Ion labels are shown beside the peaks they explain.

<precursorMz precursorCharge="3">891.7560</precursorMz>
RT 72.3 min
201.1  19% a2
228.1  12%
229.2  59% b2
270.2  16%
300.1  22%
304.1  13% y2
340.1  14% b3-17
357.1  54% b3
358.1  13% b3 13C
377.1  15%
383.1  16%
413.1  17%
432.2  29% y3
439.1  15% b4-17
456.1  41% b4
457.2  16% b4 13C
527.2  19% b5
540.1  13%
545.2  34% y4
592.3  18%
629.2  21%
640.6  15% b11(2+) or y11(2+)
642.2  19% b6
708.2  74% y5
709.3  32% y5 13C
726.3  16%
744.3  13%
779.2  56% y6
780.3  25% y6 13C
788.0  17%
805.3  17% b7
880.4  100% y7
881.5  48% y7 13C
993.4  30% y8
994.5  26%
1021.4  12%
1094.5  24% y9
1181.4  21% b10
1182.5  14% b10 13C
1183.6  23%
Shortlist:
1) NNQVADYFNDVLADTLTAYLQER, 0.90
Modified residues: none
Chemical formula: C117H177N31O41
Calculated mass: 2672.2718 Da
Precursor mass error: -9.6 ppm
Matched intensity: 76%
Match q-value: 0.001
Organism: Bacillus subtilis
Order not fixed by the main ion series: F8-D10, V11-D14, E22-R23

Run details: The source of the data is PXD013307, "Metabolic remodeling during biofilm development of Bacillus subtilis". The sample analysed here came from Bacillus subtilis subsp. subtilis NCIB 3610 = ATCC 6051 = DSM 10. The sample: strain: NCIB 3610; material: pellicle biofilm cells; time: 28 h. Proteins were digested with trypsin. MS/MS fragmentation: HCD. Expect fragment mass errors of up to 0.5 m/z.